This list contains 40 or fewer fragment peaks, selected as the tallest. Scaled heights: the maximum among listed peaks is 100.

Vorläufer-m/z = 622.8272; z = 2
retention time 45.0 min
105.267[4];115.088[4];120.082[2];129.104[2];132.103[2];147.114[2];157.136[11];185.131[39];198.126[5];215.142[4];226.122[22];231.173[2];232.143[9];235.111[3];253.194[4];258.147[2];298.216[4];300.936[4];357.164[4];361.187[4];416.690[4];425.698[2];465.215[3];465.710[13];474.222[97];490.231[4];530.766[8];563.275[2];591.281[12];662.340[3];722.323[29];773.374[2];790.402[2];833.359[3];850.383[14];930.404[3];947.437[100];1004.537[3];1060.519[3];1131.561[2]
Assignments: a_2 = 157.136; b_2 = 185.131; internal-PQ-CO = 198.126; internal-PQ = 226.122; y_2 = 232.143; b_3 = 298.216; internal-PQM = 357.164; y_3 = 361.187; y_7-H2O++ = 416.690; y_7++ = 425.698; y_8-H2O++ = 465.215; y_8-NH3++ = 465.710; y_8++ = 474.222; y_4 = 490.231; y_9++ = 530.766; y_5 = 591.281; y_6 = 722.323; y_7-NH3 = 833.359; y_7 = 850.383; y_8-NH3 = 930.404; y_8 = 947.437; y_9 = 1060.519; y_10 = 1131.561
Sequences that fit:
1. LAIPQMTEEGR, probability 99%
Calculated mass: 1243.6231 Da | Bonds covered: 9 of 10 | Neutral mass: 1243.640 Da | Order taken from the database: G10-R11

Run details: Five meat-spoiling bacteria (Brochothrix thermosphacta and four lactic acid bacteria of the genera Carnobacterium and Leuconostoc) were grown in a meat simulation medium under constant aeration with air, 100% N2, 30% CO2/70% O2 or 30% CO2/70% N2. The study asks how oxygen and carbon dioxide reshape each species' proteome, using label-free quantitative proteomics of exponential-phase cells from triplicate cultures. Recorded for this sample: material: bacterial cells; medium: meat simulation medium; time: exponential growth phase. The proteins had been digested by trypsin. Acquisition details: instrument Q Exactive HF-X, fragmentation HCD.